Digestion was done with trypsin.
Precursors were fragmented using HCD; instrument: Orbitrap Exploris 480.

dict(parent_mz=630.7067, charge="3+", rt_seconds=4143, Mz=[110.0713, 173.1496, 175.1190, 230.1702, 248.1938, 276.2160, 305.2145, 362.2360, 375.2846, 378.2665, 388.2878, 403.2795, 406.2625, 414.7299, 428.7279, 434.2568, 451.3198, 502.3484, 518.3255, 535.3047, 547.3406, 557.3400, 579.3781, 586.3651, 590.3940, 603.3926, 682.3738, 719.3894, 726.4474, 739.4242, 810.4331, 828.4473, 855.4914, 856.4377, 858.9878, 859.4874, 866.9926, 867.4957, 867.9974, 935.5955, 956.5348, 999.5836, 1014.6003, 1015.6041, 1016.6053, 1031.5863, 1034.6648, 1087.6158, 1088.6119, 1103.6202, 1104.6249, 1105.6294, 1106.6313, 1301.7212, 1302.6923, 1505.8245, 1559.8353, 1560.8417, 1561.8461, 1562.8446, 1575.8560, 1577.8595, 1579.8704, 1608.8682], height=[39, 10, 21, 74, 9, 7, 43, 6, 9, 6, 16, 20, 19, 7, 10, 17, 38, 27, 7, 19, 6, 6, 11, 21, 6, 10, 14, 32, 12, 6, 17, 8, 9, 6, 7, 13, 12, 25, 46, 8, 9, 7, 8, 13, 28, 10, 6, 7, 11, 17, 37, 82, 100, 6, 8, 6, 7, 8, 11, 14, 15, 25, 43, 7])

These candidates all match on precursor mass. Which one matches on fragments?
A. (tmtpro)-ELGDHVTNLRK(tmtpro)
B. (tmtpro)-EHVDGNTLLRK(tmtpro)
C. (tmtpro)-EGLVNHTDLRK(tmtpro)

A
b and y ions that find a matching peak: 8 for A, 2 for B and 2 for C.

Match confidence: very strong, 99%
Labelled peaks:
  305.2145 tag ion
  110.0713 H immonium
  451.3198 y1
  719.3894 b4
  586.3651 y7^2+
  406.2625 a1
  434.2568 b1
  428.7279 b5^2+
  935.5955 y5
  1034.6648 y6
  547.3406 b2
  590.3940 y2-NH3